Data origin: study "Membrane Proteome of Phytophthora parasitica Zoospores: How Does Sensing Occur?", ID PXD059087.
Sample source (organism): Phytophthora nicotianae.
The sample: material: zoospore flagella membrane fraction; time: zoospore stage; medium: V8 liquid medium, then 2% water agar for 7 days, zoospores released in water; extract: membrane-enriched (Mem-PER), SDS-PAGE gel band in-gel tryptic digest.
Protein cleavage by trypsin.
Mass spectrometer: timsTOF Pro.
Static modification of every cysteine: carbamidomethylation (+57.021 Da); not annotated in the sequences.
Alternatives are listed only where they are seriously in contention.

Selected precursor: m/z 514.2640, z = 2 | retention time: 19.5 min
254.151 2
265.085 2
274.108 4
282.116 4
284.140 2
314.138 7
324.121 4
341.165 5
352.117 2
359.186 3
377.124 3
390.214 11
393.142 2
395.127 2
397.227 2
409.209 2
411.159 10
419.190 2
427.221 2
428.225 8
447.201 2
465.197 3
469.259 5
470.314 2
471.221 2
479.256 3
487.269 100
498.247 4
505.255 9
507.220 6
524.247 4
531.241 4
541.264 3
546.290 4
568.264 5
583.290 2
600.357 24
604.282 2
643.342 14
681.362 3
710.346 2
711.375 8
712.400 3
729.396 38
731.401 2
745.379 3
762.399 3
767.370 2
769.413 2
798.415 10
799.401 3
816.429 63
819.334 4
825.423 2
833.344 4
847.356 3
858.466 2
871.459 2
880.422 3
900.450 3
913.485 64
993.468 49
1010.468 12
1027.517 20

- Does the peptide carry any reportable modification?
  Modifications to report: none.

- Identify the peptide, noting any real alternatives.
  NPSEIPWGK
P(correct): 99%
Other contenders: none close

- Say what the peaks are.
  390.214 y3 | 487.269 y4 | 600.357 y5 | 729.396 y6 | 816.429 y7 | 913.485 y8 | 541.264 b5 | 469.259 y4-H2O | 798.415 y7-H2O | 799.401 y7-NH3 | 284.140 PW internal | 314.138 PSE internal | 341.165 PWG internal | 397.227 IPW internal | 427.221 PSEI internal

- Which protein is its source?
  Glyceraldehyde-3-phosphate dehydrogenase (AM588_10008980, A0A0W8DUZ4), residues 82 to 90; it is shared, with other genes numbering 9.

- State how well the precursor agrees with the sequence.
  The theoretical value, m/z 514.2640, yields a relative error of 0.0 ppm.